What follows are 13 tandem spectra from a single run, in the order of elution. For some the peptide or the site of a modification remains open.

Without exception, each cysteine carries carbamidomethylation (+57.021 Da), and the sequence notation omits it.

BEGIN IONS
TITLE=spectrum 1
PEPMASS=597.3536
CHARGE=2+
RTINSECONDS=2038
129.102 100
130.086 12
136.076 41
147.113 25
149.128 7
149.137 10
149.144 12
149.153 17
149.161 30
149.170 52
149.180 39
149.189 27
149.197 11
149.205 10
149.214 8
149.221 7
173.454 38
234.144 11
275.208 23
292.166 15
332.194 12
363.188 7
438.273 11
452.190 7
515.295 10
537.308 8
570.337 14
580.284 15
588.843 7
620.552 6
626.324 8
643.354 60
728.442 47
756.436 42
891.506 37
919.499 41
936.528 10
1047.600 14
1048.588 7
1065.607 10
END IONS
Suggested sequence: RSTVAQIYKK - 99%
Bonds covered: 5 of 9
Marked peaks: y1-H2O 129.102, y1-NH3 130.086, immonium Y 136.076, y1 147.113, y2 275.208, y3 438.273, b5 515.295, precursor-NH3++ 588.843, b6-NH3 626.324, b6 643.354, a7 728.442, b7 756.436, a8 891.506, b8 919.499, b9 1047.600

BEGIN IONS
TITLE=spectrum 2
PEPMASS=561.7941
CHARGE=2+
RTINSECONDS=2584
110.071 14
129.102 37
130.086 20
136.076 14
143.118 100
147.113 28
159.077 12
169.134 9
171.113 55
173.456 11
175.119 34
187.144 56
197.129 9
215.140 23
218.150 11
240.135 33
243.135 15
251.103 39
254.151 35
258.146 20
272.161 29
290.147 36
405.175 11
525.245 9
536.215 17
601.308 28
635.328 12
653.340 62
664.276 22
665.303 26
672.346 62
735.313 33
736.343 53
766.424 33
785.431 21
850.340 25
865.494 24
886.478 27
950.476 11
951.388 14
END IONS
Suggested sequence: DYNNIKVEK - 60%
Marked peaks: y1-H2O 129.102, y1-NH3 130.086, immonium Y 136.076, y1 147.113, a2 251.103, y2-H2O 258.146
Probable co-eluting peptide: GLTDAQMDDR (2+), giving b2 171.113, y1 175.119, b3 272.161, y2 290.147, y3 405.175, y4 536.215, y5 664.276, y6 735.313, y7 850.340, y8 951.388

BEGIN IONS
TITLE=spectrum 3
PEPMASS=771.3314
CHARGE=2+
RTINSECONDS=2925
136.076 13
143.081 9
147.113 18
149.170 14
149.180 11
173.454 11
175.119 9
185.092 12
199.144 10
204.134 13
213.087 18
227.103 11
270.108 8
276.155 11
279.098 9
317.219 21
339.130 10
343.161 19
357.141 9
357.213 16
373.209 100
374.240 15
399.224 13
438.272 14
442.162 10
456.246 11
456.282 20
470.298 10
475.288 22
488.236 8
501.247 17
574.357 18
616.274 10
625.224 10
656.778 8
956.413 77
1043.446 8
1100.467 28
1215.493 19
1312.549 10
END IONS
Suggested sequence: EAEETLNDMM[Oxidation]TNK - 35%; or EAEETLNDM[Oxidation]MTNK - 25%
The site of the modification is ambiguous.
Marked peaks, assuming the first: y1 147.113

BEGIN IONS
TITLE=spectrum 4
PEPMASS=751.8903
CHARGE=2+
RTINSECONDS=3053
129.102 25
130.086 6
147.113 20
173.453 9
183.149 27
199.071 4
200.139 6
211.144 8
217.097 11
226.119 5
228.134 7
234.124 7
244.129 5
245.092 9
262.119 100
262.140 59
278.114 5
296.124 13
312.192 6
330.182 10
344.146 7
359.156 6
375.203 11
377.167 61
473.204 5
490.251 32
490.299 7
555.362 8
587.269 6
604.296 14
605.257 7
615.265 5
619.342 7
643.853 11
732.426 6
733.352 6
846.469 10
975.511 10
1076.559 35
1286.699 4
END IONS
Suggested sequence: ESPITENIENTKK - 99%
Bonds covered: 8 of 12
Marked peaks: y1-H2O 129.102, y1-NH3 130.086, y1 147.113, b2-H2O 199.071, b3-H2O 296.124, int(PIT) 312.192, y4 490.299, y5 619.342, y11++ 643.853, y6 732.426, y7 846.469, y8 975.511, y9 1076.559, y11 1286.699

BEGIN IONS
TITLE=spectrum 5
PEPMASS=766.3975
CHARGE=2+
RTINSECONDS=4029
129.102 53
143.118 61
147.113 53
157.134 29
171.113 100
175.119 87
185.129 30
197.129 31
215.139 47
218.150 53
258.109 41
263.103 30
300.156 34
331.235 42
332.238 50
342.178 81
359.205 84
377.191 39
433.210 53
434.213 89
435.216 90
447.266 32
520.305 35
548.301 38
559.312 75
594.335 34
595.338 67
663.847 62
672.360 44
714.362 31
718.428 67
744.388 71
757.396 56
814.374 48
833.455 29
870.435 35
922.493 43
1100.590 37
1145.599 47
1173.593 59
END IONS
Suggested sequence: STPEGARDFLVPSR - 90%
Bonds covered: 6 of 13
Marked peaks: y1 175.119, int(EGA) 258.109, y3-NH3 342.178, y3 359.205, y10++ 559.312, y12-NH3++ 663.847, y12++ 672.360, y6 718.428, precursor-H2O++ 757.396, b8 814.374, y7 833.455, y10-NH3 1100.590, a11 1145.599, b11 1173.593

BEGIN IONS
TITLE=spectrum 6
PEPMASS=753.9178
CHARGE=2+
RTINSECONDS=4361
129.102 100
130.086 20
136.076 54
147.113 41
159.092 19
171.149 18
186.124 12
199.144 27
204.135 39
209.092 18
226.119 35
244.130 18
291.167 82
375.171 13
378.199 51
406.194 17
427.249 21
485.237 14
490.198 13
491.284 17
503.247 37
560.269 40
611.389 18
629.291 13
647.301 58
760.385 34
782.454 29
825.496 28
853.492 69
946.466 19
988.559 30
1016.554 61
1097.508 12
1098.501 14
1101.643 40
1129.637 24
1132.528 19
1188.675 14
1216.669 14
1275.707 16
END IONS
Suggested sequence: RLELVGNAYLSSGK - 99%
Bonds covered: 8 of 13
Marked peaks: y1-H2O 129.102, y1-NH3 130.086, immonium Y 136.076, y1 147.113, y2-H2O 186.124, y2 204.135, y3 291.167, y4 378.199, b8++ 427.249, y5 491.284, b5 611.389, b7 782.454, a8 825.496, b8 853.492, a9 988.559, b9 1016.554, a10 1101.643, b10 1129.637, a11 1188.675, b11 1216.669

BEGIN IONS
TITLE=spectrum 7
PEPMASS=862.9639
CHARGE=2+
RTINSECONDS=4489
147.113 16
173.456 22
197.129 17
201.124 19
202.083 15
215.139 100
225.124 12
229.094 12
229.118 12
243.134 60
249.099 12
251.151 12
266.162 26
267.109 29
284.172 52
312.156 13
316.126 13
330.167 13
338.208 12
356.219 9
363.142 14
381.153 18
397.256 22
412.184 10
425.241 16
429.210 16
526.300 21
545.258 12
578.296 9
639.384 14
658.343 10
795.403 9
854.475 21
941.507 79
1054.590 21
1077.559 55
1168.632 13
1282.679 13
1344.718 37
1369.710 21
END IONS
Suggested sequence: EILSNNISSQIEIHK - 99%
Bonds covered: 12 of 14
Marked peaks: y1 147.113, int(LS) 201.124, int(SN) 202.083, a2 215.139, b2-H2O 225.124, int(NN) 229.094, b2 243.134, int(IH) 251.151, y2-H2O 266.162, y2 284.172, int(SNN) 316.126, b3-H2O 338.208, b3 356.219, y3 397.256, b4-H2O 425.241, int(LSNN) 429.210, y4 526.300, y5 639.384, y7 854.475, y8 941.507, y9 1054.590, y10 1168.632, y11 1282.679, y12 1369.710

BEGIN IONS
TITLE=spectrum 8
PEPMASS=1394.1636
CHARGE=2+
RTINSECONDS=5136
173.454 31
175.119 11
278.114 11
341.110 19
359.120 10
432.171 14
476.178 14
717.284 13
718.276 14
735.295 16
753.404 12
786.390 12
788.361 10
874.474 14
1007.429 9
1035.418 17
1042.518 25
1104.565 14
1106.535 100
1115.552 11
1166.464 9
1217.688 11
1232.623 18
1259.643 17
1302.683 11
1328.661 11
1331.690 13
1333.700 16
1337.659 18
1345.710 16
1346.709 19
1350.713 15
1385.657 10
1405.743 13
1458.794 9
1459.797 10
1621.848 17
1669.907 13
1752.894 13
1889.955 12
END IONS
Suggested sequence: EDNYNVYHMYIIQTENRNELTK - 90%
Bonds covered: 10 of 21
Marked peaks: b3-H2O 341.110, b3 359.120, int(YHM) 432.171, b6-H2O 717.284, b6 735.295, y7 874.474, a8 1007.429, b8 1035.418, y9 1104.565, b9 1166.464, y10 1232.623, y11 1345.710, y11 13C 1346.709, y12 1458.794, y12 13C 1459.797, y13 1621.848, y14 1752.894, y15 1889.955

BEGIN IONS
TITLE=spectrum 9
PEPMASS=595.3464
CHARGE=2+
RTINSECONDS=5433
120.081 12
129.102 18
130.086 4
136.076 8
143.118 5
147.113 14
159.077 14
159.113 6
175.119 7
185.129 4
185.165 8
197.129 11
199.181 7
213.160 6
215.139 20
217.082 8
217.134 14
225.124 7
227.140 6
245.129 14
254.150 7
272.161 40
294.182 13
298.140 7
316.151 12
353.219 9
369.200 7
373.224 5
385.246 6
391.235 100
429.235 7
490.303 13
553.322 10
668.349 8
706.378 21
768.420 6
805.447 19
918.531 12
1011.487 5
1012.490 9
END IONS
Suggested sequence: TGILVSEVPFK - 99%
Bonds covered: 8 of 10
Marked peaks: immonium F 120.081, y1-H2O 129.102, y1-NH3 130.086, y1 147.113, b2 159.077, int(LV-CO) 185.165, int(VP) 197.129, int(LV) 213.160, int(SE) 217.082, int(PF-CO) 217.134, int(PF) 245.129, b3-H2O 254.150, b3 272.161, y2 294.182, int(VSE-H2O) 298.140, int(VSE) 316.151, y3-H2O 373.224, b4 385.246, y3 391.235, int(LVSE) 429.235, y4 490.303, y6 706.378, y7 805.447, y8 918.531

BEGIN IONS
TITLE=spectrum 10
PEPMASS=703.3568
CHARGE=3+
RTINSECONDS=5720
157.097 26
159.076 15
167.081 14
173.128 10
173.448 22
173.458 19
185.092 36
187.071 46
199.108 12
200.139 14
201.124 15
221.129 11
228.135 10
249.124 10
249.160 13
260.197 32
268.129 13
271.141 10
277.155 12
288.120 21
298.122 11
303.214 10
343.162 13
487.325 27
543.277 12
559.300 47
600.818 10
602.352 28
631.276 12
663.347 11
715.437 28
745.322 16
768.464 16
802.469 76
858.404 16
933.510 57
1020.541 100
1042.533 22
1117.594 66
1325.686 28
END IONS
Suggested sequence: VGNYTFTPSVSYNFLDRK - 90%
Bonds covered: 5 of 17
Marked peaks: b2 157.097, b3 271.141, y2 303.214, y11++ 663.347, y8 1042.533, y11 1325.686
Probable co-eluting peptide: ADTPSMSLDNILK (2+), giving b2 187.071, y2 260.197, b3 288.120, y4 487.325, y5 602.352, y6 715.437, y7 802.469, y8 933.510, y9 1020.541, y10 1117.594

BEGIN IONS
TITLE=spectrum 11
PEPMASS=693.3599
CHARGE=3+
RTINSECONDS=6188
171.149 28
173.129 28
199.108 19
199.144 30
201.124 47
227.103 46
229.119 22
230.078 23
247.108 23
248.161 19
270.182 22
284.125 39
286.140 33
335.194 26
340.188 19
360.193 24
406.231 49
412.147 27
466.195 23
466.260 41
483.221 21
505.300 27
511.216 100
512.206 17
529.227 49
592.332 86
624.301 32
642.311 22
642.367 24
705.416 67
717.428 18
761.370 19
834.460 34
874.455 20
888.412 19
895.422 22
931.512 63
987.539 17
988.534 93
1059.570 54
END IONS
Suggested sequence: EADNVIYTLAGPEISVASTK - 99%
Bonds covered: 12 of 19
Marked peaks: int(IS-CO) 173.129, int(PE-CO) 199.108, int(IS) 201.124, int(PE) 227.103, int(DN) 230.078, y2 248.161, int(GPE) 284.125, y3 335.194, int(PEI) 340.188, y4 406.231, b4-H2O 412.147, y9++ 466.260, y5 505.300, b5-H2O 511.216, b5 529.227, y6 592.332, b6-H2O 624.301, b6 642.311, y7 705.416, y8 834.460, b8-H2O 888.412, y9 931.512, y10 988.534, y11 1059.570

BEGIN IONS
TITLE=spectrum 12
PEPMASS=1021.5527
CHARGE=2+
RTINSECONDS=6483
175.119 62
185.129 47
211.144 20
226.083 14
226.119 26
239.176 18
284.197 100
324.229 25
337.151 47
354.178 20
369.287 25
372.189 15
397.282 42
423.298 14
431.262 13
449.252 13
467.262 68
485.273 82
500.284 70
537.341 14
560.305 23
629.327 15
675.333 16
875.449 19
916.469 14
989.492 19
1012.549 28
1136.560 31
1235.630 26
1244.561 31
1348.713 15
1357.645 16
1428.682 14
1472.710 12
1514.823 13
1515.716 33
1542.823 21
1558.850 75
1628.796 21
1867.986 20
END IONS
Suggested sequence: LAVIISAISEEMREPVER - 90%
Bonds covered: 7 of 17
Marked peaks: y1 175.119, b2 185.129, b3 284.197, a4 369.287, b4 397.282, y4 500.284, y5 629.327, y7 916.469, precursor-H2O++ 1012.549, y10-NH3 1244.561, y11-NH3 1357.645, y12-NH3 1428.682, a14 1514.823, y13-NH3 1515.716, b14 1542.823, y14-NH3 1628.796, b17 1867.986
Probable co-eluting peptide: ENKLPIIVFNSLDEGNLK (2+), giving b3 372.189, y4 431.262, b4 485.273, y5 560.305, y6 675.333, y8 875.449, y9 989.492, y10 1136.560, y11 1235.630, y12 1348.713, y14 1558.850

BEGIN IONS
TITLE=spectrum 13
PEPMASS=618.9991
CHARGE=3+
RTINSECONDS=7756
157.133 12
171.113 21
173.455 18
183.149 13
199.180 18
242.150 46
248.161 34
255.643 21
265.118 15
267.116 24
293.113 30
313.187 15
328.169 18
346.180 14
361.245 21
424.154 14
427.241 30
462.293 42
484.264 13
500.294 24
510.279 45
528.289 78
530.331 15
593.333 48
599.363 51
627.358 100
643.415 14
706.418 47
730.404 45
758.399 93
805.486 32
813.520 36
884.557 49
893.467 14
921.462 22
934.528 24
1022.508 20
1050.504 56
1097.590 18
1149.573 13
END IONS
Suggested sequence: RAAQTVMYEVLMTLTK - 99%
Bonds covered: 11 of 15
Marked peaks: y2 248.161, b5-H2O++ 255.643, int(YE-CO) 265.118, int(YE) 293.113, int(LMT-H2O) 328.169, int(LMT) 346.180, y3 361.245, int(MYE) 424.154, b4 427.241, y4 462.293, a5 500.294, b5-H2O 510.279, b5 528.289, y5 593.333, a6 599.363, b6 627.358, y6 706.418, a7 730.404, b7 758.399, y7 805.486, a8 893.467, b8 921.462, y8 934.528, a9 1022.508, b9 1050.504, y9 1097.590, b10 1149.573

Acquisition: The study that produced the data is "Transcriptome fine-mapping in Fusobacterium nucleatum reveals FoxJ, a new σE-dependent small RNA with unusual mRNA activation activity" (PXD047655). Species: Fusobacterium nucleatum subsp. nucleatum ATCC 23726. The study maps transcript 5' and 3' ends in Fusobacterium nucleatum and characterises FoxJ, a sigma E-dependent small RNA. Proteomics compared cells overexpressing FoxJ from a plasmid with empty-plasmid controls, by analysis of an excised SDS gel band and by label-free total proteome analysis. Gel band excision with in-gel trypsin digestion, or reduction/alkylation, acetone precipitation, Lys-C/trypsin digestion of total protein; nanoLC-MS/MS on Orbitrap Fusion ETD with EASY-nLC 1000; MaxQuant label-free quantification. Recorded for this sample: strain: ATCC 23726; material: cells; genome: NZ_CP028109.1. Digestion was done with trypsin. Spectra were recorded on Orbitrap Fusion using HCD fragmentation.